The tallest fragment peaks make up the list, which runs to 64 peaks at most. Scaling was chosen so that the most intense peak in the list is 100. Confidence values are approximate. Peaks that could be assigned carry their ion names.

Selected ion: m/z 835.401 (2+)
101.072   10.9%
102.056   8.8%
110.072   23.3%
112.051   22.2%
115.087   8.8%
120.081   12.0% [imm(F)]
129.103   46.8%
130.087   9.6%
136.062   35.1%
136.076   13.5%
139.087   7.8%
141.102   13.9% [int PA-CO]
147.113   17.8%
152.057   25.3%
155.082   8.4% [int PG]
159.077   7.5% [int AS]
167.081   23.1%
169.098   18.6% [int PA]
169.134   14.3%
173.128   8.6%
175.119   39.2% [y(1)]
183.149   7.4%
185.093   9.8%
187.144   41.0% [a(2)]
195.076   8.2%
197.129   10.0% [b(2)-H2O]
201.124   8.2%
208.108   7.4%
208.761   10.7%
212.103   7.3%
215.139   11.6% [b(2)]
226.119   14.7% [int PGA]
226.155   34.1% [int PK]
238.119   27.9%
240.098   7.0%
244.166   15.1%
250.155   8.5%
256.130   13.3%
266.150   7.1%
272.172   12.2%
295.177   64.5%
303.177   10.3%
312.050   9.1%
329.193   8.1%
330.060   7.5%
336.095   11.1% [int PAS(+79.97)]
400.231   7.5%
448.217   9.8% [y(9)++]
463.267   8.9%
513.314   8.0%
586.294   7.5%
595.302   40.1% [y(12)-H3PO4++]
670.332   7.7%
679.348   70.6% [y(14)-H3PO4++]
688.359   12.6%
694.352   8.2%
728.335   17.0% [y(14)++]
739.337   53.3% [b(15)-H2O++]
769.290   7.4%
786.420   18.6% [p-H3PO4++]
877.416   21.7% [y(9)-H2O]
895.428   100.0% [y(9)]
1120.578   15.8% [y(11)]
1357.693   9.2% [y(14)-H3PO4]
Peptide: TLPAS(+79.97)PKPGASFSSSR (confidence 0.90)
Chemical formula: C69H113N20O26P | Theoretical neutral mass: 1668.7873 Da | Intensity explained: 49% | Cleavages seen: 4 of 15 | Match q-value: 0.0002 | Protein: Uncharacterized protein (NCU04732, Q7S6H3) | Position in protein: 483-498 | Organism: Neurospora crassa | Precursor neutral mass: 1668.787 Da

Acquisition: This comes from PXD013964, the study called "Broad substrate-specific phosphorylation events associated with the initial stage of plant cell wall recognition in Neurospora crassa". Organism: Neurospora crassa. The sample: strain: FGSC 2489; genotype: wild type; medium: Vogel's salts, pre-grown on 2% sucrose; treatment: D-galacturonic acid + L-rhamnose; dose: 1 mM each; time: 2 minute; extract: IMAC phosphopeptide enrichment. The sample was digested using trypsin. Instrument | Q Exactive.